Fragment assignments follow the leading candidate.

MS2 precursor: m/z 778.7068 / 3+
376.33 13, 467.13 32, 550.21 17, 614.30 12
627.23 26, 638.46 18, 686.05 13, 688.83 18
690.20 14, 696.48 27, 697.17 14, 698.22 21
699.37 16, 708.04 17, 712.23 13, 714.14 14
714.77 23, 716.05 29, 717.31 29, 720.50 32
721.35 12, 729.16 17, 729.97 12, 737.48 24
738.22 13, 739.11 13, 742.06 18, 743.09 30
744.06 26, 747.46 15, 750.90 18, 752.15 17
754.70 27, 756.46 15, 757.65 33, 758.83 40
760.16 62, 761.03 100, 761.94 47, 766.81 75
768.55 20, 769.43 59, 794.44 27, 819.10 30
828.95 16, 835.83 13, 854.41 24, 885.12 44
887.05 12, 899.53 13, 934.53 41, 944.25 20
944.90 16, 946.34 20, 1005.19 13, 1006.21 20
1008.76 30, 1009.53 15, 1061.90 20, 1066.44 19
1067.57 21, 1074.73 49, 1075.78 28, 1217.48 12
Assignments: {"y3 +YER": 467.13, "y6 +DLV": 794.44, "y13++": 697.17, "y14++ +D": 754.70, "y15++ +Q": 819.10, "y16++ +A": 854.41, "y18++ +LA": 946.34, "y20++ +EI": 1067.57, "b6": 627.23, "b7 +A": 698.22, "b13++": 614.30, "b18++": 885.12, "b19++ +V": 934.53}
Peptide call: EAEILAAQDDGGGEALDLVYER
Certainty: 90%
Mods: none
Chemical formula: C99H156N26O39
Precursor mass error: -1.6 ppm
Bond coverage: 10 of 21
Precursor neutral mass: 2333.099 Da
Residues whose order the peaks leave open: E1-A2, E3-I4, L5-A6, D10-G13, E14-L16, D17-L18, Y20-R22

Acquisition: Digestion of the proteins employed trypsin. Acquired with CID fragmentation. Low-resolution MS/MS; allow 0.5 m/z on fragment masses.